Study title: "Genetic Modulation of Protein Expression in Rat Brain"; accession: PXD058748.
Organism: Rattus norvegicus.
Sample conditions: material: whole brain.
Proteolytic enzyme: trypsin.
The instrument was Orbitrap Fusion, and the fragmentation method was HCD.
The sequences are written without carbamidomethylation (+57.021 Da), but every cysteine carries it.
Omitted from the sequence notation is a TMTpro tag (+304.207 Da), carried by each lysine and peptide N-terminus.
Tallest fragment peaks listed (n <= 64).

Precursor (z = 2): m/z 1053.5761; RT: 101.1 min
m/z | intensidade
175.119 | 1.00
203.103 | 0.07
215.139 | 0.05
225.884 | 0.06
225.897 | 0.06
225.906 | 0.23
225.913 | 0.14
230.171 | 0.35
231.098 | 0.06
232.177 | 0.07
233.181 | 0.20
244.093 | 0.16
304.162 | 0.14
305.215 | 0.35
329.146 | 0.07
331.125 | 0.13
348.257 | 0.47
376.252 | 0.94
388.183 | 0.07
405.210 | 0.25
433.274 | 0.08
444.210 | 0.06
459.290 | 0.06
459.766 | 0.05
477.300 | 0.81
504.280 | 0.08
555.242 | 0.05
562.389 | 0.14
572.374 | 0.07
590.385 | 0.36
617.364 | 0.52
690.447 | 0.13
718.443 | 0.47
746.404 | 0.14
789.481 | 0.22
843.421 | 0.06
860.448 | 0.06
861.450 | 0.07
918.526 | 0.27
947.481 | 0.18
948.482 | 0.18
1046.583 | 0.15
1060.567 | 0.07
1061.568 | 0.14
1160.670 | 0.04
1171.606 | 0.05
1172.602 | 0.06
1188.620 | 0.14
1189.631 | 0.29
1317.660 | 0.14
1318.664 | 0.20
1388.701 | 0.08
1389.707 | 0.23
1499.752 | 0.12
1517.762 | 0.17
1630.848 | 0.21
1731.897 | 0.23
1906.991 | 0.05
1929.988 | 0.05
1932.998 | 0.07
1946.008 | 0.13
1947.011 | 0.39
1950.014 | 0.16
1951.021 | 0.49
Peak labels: y1 +R 175.12, y2 +E 304.16, y3 +T 405.21, y4 +V 504.28, y5 +L 617.36, y6 +E 746.40, y7 +N 860.45, y8 +S 947.48, y9 +L 1060.57, y10 +Q 1188.62, y11 +E 1317.66, y12 +A 1388.70, b1 +A 376.25, b2 +T 477.30, b3 +L 590.39, b4 +Q 718.44, b5 +A 789.48, b6 +E 918.53, b7 +Q 1046.58, y3-NH3 388.18, y7-NH3 843.42, y10-NH3 1171.61, b2-H2O 459.29, b3-H2O 572.37, a1 348.26, a3 562.39, a4 690.45, internal TE-CO 203.10, internal TL 215.14, internal TE 231.10, internal NE 244.09, internal QAE 329.15, internal SNE 331.13, internal LSNE 444.21, whole tag 305.22, y8 isotope 948.48, y10-NH3 isotope 1172.60, y11 isotope 1318.66
Best match: ATLQAEQLSNELVTER
Confidence in the match: high
Chemical formula: C83[13C]7H153N23[15N]2O32
Theoretical neutral mass: 2105.1289 Da
Mass error: +4.2 ppm
Bonds covered: 15 of 15
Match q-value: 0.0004
Protein: Myosin-11 (Fragments) (Myh11, Q63862)
Residues: 1117-1132
Protein's organism: Rattus norvegicus
Measured neutral mass: 2105.138 Da
Stretches of unproven order: none